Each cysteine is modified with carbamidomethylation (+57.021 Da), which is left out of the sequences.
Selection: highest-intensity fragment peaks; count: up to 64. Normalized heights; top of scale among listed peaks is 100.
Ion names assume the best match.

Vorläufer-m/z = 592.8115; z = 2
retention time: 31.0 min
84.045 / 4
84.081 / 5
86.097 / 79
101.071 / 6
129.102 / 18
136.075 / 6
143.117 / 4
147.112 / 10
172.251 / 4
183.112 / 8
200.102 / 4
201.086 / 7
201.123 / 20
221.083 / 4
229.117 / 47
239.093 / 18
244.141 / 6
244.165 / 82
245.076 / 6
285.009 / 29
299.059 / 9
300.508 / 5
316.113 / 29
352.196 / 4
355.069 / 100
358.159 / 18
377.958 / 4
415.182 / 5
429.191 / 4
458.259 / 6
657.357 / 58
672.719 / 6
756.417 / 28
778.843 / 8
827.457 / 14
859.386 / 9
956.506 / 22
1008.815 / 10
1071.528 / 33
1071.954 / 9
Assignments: 147.112 is y1 +K, 244.165 is y2 +P, 458.259 is y4 +VD, 657.357 is y6 +AQ, 756.417 is y7 +V, 827.457 is y8 +A, 956.506 is y9 +E, 1071.528 is y10 +D, 229.117 is b2 +ID, 358.159 is b3 +E, 429.191 is b4 +A, 129.102 is y1-H2O, 201.123 is a2, 200.102 is internal AQ, 201.086 is internal EA, 245.076 is internal DE, 316.113 is internal DEA, 415.182 is internal DEAV, 84.045 is imm. E-H2O, 84.081 is imm. K-NH3, 86.097 is imm. L/I, 101.071 is imm. Q
First choice: IDEAVAQVDPK (confidence 0.99)
Monoisotopic mass: 1183.6085 Da; Error: -0.0 ppm; Bond coverage: 8 of 10; Order not shown by the fragments: A6-Q7, V8-D9

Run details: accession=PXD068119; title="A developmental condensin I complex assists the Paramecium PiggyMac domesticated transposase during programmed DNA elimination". Derived from Paramecium tetraurelia. Protease: trypsin. Acquisition instrument: timsTOF Pro 2.